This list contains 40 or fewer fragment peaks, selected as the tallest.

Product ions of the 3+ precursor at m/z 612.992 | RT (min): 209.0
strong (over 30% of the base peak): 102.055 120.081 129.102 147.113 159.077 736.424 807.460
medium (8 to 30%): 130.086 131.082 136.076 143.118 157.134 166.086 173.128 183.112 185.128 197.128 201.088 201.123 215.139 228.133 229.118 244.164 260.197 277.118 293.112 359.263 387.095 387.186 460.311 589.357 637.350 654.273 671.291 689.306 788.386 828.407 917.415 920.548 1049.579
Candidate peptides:
1. SALDSTNVELAFETVLK (99%)
Modifications: none
Calculated mass: 1835.9517 Da
Intensity explained: 82%
Bonds covered: 12 of 16
Source protein: Ras-related protein Rab-25 (RAB25, P57735)
Taxon: Homo sapiens
Measured neutral mass: 1835.954 Da
Peak identities: imm(F) 120.081 | y(6)+ 736.424 | y(7)+ 807.460 | y(1)+ 147.113 | imm(E) 102.055 | b(2)+ 159.077 | y(1)-H2O+ 129.102 | a(2)+ 131.082 | y(8)+ 920.548 | y(2)+ 260.197 | y(5)+ 589.357 | int FE 277.118 | int TV 201.123 | b(7)+ 689.306 | y(4)+ 460.311 | y(1)-NH3+ 130.086 | int LD 229.118 | y(9)+ 1049.579 | int AL-CO 157.134 | b(8)+ 788.386 | b(4)+ 387.186 | a(3)+ 244.164 | b(9)+ 917.415 | b(7)-H2O+ 671.291 | y(3)+ 359.263 | int AL 185.128 | int TV-H2O 183.112 | int TV-CO 173.128

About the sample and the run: Sample: Homo sapiens. Sample details: material: colorectal tissue, microdissected cells (FFPE); clinical group: adenoma. The spectra were recorded with HCD fragmentation.